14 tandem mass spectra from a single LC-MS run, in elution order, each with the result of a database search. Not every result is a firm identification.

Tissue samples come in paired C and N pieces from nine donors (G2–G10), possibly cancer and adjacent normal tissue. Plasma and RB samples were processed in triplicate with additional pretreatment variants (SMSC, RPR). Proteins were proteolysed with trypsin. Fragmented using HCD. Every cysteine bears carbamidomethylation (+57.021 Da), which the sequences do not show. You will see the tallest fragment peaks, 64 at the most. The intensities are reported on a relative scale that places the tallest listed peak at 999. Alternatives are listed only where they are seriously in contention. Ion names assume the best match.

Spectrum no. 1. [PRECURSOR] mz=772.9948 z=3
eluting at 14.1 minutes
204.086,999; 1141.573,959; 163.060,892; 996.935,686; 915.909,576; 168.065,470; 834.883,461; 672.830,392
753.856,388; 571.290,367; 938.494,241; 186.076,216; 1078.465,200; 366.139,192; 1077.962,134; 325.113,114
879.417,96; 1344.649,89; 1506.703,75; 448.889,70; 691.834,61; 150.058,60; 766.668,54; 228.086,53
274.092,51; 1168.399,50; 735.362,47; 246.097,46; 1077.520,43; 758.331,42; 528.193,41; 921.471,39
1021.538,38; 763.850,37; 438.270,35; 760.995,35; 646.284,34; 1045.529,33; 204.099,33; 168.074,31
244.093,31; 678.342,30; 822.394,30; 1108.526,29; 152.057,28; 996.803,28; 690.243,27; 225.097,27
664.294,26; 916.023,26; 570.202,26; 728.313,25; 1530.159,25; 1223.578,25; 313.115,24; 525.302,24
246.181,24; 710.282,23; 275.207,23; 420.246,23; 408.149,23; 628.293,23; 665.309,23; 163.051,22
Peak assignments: 168.07 (HexNAc-2H2O) | 186.08 (HexNAc-H2O) | 204.09 (HexNAc) | 244.09 (internal NE) | 275.21 (y2+) | 366.14 (HexHexNAc) | 438.27 (y3+) | 448.89 (Y2+++) | 525.30 (y4+) | 528.19 (Hex2HexNAc) | 571.29 (Y1++) | 646.28 (b6-H2O+) | 664.29 (b6+) | 672.83 (Y2++) | 753.86 (Y3++) | 834.88 (Y4++) | 915.91 (Y5++) | 938.49 (Y0+) | 1141.57 (Y1+) | 1344.65 (Y2+) | 1506.70 (Y3+)
Best match: GIN(HexNAc2Hex6)ESYKK (90%)

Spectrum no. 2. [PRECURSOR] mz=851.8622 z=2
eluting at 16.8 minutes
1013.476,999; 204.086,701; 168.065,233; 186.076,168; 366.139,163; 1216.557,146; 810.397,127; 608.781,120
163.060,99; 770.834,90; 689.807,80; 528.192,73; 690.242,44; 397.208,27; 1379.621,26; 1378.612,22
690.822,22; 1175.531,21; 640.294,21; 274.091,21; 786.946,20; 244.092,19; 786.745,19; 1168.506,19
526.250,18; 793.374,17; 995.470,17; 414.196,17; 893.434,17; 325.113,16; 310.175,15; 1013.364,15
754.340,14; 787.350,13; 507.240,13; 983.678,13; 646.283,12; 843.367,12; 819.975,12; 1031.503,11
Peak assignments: 168.07 (HexNAc-2H2O) | 186.08 (HexNAc-H2O) | 204.09 (HexNAc) | 244.09 (internal NE) | 310.18 (y2+) | 366.14 (HexHexNAc) | 397.21 (y3+) | 414.20 (b4+) | 507.24 (Y1++) | 526.25 (y4+) | 528.19 (Hex2HexNAc) | 608.78 (Y2++) | 640.29 (y5+) | 646.28 (b6-H2O+) | 689.81 (Y3++) | 770.83 (Y4++) | 810.40 (Y0+) | 1013.48 (Y1+) | 1216.56 (Y2+) | 1378.61 (Y3+) | 1379.62 (Y3+ isotope)
Best match: GIN(HexNAc2Hex3)ESYK (90%)

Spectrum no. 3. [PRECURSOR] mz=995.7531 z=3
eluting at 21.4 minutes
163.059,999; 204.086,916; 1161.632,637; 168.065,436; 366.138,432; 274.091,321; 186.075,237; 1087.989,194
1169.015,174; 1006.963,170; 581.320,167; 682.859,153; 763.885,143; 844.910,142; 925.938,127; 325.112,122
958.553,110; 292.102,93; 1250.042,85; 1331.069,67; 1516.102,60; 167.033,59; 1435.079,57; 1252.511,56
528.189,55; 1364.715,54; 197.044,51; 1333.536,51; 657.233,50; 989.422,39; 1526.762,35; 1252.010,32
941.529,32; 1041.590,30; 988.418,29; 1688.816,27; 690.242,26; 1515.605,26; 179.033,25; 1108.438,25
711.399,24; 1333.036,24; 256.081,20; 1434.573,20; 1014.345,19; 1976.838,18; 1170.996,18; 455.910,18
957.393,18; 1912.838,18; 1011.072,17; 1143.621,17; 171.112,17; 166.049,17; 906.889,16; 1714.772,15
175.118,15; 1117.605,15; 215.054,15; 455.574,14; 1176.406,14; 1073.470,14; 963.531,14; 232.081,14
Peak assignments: none made
Best match: unidentified

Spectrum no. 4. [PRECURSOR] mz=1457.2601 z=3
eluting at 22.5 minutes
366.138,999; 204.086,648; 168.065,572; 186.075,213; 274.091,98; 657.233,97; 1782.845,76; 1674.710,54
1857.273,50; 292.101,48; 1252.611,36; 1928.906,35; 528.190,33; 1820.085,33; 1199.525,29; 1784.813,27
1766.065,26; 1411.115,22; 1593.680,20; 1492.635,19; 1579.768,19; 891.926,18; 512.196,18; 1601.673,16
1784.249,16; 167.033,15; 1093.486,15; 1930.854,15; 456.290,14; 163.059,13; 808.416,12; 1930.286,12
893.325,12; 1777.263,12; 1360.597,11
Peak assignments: none made
Best match: unidentified

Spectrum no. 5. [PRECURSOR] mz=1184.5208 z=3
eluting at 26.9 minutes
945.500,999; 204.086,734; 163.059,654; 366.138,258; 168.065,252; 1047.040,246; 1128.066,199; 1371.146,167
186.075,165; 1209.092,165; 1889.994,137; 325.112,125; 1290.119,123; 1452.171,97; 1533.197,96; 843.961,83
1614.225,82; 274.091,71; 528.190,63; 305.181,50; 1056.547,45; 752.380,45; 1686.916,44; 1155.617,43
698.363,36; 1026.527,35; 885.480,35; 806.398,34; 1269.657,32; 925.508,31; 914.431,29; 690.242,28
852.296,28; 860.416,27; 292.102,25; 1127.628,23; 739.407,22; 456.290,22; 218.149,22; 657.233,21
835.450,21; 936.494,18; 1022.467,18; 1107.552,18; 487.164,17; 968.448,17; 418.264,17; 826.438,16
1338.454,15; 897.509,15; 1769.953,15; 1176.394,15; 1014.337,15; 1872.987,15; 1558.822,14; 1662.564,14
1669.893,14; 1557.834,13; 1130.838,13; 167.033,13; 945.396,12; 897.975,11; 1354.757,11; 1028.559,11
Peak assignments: 168.07 (HexNAc-2H2O) | 186.08 (HexNAc-H2O) | 204.09 (HexNAc) | 218.15 (y2+) | 305.18 (y3+) | 366.14 (HexHexNAc) | 418.26 (y4+) | 456.29 (b4+) | 528.19 (Hex2HexNAc) | 698.36 (Y2+++) | 739.41 (b7+) | 752.38 (Y3+++) | 806.40 (Y4+++) | 826.44 (b8+) | 843.96 (Y0++) | 860.42 (Y5+++) | 897.51 (a9+) | 925.51 (b9+) | 945.50 (Y1++) | 1047.04 (Y2++) | 1056.55 (b10+) | 1128.07 (Y3++) | 1155.62 (b11+) | 1209.09 (Y4++) | 1269.66 (b12+) | 1290.12 (Y5++) | 1686.92 (Y0+) | 1889.99 (Y1+)
Best match: VTVRPGESVMVNISAK with an N-glycan of about 1865 Da, composition not settled (90%)

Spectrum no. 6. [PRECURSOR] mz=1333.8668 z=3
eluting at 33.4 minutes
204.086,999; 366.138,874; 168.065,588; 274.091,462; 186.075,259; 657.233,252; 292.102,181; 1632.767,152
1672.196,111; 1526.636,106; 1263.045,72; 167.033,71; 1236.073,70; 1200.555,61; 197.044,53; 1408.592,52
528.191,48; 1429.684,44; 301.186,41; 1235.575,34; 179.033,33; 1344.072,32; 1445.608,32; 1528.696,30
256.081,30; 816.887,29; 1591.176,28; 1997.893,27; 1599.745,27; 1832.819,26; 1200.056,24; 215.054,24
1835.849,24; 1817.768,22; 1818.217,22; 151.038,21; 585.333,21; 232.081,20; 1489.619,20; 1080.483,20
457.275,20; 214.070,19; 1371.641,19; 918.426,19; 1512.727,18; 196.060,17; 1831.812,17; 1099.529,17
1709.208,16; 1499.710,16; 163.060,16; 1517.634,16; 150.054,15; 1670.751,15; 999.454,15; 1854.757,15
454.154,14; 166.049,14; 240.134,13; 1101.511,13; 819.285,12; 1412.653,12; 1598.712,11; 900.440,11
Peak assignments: none made
Best match: unassigned

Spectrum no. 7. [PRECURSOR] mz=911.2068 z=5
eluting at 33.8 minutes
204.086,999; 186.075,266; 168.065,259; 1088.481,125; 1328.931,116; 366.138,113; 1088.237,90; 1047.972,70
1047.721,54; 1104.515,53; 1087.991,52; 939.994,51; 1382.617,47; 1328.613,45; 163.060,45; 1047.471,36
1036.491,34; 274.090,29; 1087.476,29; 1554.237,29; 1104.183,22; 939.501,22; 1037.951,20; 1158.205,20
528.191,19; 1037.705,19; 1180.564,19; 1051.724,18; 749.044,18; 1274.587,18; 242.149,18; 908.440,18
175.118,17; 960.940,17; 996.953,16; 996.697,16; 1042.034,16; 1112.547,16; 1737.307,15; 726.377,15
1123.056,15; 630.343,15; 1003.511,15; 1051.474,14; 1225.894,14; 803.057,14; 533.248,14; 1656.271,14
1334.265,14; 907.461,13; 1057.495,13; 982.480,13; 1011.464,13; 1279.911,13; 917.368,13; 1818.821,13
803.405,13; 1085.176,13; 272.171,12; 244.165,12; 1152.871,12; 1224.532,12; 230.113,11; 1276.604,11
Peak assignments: 168.07 (HexNAc-2H2O) | 175.12 (y1+) | 186.08 (HexNAc-H2O) | 204.09 (HexNAc) | 242.15 (b2+) | 366.14 (HexHexNAc) | 528.19 (Hex2HexNAc) | 533.25 (y4+) | 917.37 (y7+) | 1085.18 (Y1+Fuc+++) | 1087.48 (y9+) | 1104.18 (Y2+++) | 1104.52 (Y2+++ isotope) | 1152.87 (Y2+Fuc+++) | 1158.21 (Y3+++) | 1224.53 (y10+) | 1554.24 (Y1++)
Best match: IQGEEIVFHDLN(HexNAc5Hex3Fuc1)LTAHGISHCPTCR (90%)

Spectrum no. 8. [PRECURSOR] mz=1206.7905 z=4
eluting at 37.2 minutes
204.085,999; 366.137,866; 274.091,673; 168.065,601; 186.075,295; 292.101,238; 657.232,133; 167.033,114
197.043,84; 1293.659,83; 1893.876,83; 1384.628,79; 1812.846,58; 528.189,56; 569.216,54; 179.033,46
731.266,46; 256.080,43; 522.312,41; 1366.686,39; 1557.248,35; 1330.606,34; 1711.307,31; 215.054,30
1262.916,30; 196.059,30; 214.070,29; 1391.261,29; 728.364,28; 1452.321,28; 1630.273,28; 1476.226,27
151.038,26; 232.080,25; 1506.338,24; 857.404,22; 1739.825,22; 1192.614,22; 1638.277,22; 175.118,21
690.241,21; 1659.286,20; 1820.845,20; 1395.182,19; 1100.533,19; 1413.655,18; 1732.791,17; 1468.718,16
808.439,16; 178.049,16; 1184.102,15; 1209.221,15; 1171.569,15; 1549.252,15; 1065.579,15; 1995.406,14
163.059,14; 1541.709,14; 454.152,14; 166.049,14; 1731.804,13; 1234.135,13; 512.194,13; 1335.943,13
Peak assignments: none made
Best match: unidentified

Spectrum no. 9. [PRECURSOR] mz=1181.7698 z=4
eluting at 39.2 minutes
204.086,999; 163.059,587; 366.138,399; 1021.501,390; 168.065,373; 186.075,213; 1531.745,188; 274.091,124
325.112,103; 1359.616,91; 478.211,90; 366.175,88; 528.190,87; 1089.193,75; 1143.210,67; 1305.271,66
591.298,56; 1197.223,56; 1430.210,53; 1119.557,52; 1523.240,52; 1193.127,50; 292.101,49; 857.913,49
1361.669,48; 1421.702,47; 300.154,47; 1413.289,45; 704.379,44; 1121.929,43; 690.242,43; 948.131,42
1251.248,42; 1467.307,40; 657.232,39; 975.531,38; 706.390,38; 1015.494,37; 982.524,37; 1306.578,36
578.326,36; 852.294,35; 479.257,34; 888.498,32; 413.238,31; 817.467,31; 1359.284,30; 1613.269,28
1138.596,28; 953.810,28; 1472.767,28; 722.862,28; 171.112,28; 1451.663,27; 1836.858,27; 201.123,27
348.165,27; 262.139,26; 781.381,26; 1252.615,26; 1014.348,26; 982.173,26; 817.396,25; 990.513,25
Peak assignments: 168.07 (HexNAc-2H2O) | 186.08 (HexNAc-H2O) | 201.12 (a2+) | 204.09 (HexNAc) | 262.14 (y2+) | 348.17 (b3-H2O+) | 366.14 (HexHexNAc) | 366.18 (b3+) | 478.21 (y4+) | 479.26 (b4+) | 528.19 (Hex2HexNAc) | 578.33 (b5+) | 591.30 (y5+) | 704.38 (y6+) | 706.39 (b6+) | 722.86 (b12++) | 817.47 (y7+) | 888.50 (y8+) | 953.81 (Y0+++) | 975.53 (y9+) | 990.51 (b8+) | 1021.50 (Y1+++) | 1089.19 (Y2+++) | 1119.56 (b9+) | 1138.60 (y10+) | 1143.21 (Y3+++) | 1197.22 (Y4+++) | 1251.25 (Y5+++) | 1430.21 (Y0++) | 1531.75 (Y1++)
Best match: EVHLVQFHEPDIYNYSALLLSEDK carrying about 1865 Da of N-glycan of unsettled composition (90%)

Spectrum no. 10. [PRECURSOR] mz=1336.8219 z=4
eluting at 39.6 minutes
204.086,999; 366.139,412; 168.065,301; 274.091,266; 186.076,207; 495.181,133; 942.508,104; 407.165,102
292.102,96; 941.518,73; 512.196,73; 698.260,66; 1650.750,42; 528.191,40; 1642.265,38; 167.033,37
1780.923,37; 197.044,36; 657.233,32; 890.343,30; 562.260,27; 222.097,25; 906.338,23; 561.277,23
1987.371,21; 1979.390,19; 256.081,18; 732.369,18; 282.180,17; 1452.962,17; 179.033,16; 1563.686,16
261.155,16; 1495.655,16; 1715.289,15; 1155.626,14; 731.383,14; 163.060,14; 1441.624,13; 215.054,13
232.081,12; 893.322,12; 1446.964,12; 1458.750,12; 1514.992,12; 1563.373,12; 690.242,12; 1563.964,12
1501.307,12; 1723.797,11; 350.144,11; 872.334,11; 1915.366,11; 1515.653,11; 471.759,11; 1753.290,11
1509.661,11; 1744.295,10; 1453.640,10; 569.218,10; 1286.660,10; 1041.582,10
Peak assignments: none made
Best match: none found

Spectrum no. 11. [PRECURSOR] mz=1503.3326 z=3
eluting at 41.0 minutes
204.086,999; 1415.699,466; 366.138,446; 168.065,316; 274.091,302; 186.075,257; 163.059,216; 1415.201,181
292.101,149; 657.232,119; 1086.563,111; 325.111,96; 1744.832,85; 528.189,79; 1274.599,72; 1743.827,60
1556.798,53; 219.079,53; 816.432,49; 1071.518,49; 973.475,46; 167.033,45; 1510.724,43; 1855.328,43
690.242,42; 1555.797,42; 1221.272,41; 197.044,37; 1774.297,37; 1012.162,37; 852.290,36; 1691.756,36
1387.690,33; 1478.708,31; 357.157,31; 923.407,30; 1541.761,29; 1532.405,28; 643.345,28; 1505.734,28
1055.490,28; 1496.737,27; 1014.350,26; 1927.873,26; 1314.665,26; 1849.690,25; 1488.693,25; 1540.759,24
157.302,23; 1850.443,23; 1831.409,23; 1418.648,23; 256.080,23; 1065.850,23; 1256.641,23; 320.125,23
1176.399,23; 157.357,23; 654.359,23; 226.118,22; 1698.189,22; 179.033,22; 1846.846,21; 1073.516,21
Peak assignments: none made
Best match: no peptide assigned

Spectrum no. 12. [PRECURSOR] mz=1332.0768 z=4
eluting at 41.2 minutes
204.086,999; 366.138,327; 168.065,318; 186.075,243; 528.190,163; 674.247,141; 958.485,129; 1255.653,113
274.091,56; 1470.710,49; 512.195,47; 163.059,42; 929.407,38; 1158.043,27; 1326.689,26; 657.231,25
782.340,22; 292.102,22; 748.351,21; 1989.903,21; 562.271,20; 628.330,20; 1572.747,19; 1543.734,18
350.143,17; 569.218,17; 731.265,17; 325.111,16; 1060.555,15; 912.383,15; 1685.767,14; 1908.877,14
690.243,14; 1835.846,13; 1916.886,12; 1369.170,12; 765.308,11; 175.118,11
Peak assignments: 168.07 (HexNAc-2H2O) | 175.12 (y1+) | 186.08 (HexNAc-H2O) | 204.09 (HexNAc) | 274.09 (NeuAc-H2O) | 292.10 (NeuAc) | 366.14 (HexHexNAc) | 512.20 (HexHexNAcFuc) | 528.19 (Hex2HexNAc) | 562.27 (y5+) | 628.33 (y11++) | 657.23 (HexHexNAcNeuAc) | 748.35 (y6+) | 765.31 (b7-NH3+) | 782.34 (b7+) | 912.38 (b8-NH3+) | 929.41 (b8+) | 958.49 (y8+) | 1255.65 (y11+) | 1326.69 (y12+) | 1369.17 (Y0++) | 1470.71 (Y1++) | 1543.73 (Y1+Fuc++)
Best match: NPNNDQVFPN(HexNAc5Hex7Fuc1NeuAc1)GTLAPSIPIWGGSWR with an M+1 precursor (90%)

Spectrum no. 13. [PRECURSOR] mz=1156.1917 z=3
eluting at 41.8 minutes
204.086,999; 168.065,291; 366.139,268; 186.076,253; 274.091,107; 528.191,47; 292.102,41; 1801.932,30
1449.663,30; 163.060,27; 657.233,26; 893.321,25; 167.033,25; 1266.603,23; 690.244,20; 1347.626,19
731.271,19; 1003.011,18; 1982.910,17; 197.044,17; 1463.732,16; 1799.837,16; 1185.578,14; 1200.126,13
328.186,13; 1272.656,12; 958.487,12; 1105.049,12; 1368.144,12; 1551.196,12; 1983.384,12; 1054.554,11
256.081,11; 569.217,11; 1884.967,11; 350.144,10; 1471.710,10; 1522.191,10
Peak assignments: none made
Best match: unidentified

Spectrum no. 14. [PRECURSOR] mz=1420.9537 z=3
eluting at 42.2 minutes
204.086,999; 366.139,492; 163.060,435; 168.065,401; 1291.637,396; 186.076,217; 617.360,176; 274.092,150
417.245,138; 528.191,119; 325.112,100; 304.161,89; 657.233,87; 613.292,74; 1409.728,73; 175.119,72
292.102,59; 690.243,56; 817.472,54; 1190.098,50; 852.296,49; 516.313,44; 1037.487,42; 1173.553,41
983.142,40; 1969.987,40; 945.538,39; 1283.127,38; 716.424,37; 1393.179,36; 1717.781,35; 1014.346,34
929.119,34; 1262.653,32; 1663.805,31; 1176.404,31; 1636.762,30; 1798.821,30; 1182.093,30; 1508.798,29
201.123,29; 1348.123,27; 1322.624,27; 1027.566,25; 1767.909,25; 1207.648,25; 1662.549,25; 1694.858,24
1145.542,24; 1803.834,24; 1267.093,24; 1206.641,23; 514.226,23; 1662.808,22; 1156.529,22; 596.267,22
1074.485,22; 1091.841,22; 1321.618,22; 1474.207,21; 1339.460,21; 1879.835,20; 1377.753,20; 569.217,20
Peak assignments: 168.07 (HexNAc-2H2O) | 175.12 (y1+) | 186.08 (HexNAc-H2O) | 201.12 (a2+) | 204.09 (HexNAc) | 274.09 (NeuAc-H2O) | 292.10 (NeuAc) | 304.16 (y2+) | 366.14 (HexHexNAc) | 417.25 (y3+) | 514.23 (b5+) | 516.31 (y4+) | 528.19 (Hex2HexNAc) | 596.27 (b6-NH3+) | 613.29 (b6+) | 617.36 (y5+) | 657.23 (HexHexNAcNeuAc) | 716.42 (y6+) | 817.47 (y7+) | 929.12 (Y2+++) | 945.54 (y8+) | 983.14 (Y3+++) | 1074.49 (b10+) | 1156.53 (b11-NH3+) | 1173.55 (b11+) | 1190.10 (Y0++) | 1206.64 (y10+) | 1207.65 (y10+ isotope) | 1291.64 (Y1++) | 1393.18 (Y2++) | 1474.21 (Y3++)
Best match: DLNGNVFQDAVFNQTVTVIER plus an N-glycan near 1882 Da; its composition is open (90%)